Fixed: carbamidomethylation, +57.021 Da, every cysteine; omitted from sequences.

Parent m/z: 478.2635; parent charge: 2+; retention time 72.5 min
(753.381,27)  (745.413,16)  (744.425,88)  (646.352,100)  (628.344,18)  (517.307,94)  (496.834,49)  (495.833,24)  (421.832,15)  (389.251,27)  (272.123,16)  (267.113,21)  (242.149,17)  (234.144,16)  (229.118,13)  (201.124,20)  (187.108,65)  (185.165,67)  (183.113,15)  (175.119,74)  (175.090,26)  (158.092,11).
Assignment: (pyro)-QVVEQTIR, almost certain, 99%
Formula: C41H70N12O14; Explained intensity: 48%; Cleavages seen: 5 of 7; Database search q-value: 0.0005; Measured neutral mass: 954.512 Da; Order not fixed by the main ion series: Q1-V2, T6-I7
What each peak is:
(753.381,27)[unassigned]  (745.413,16)[y6+]  (744.425,88)[unassigned]  (646.352,100)[y5+]  (628.344,18)[y5-H2O+]  (517.307,94)[y4+]  (496.834,49)[unassigned]  (495.833,24)[unassigned]  (421.832,15)[unassigned]  (389.251,27)[y3+]  (272.123,16)[unassigned]  (267.113,21)[unassigned]  (242.149,17)[unassigned]  (234.144,16)[unassigned]  (229.118,13)[internal VE]  (201.124,20)[internal VE-CO]  (187.108,65)[unassigned]  (185.165,67)[unassigned]  (183.113,15)[a2+]  (175.119,74)[y1+]  (175.090,26)[unassigned]  (158.092,11)[y1-NH3+].

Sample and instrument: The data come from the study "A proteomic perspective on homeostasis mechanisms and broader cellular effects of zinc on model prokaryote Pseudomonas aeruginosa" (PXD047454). Source organism: Pseudomonas aeruginosa PAO1. Experimental condition: material: cells; medium: M9 minimal medium; time: 16 h (mid-log phase). For digestion, trypsin was used. Instrument: Q Exactive.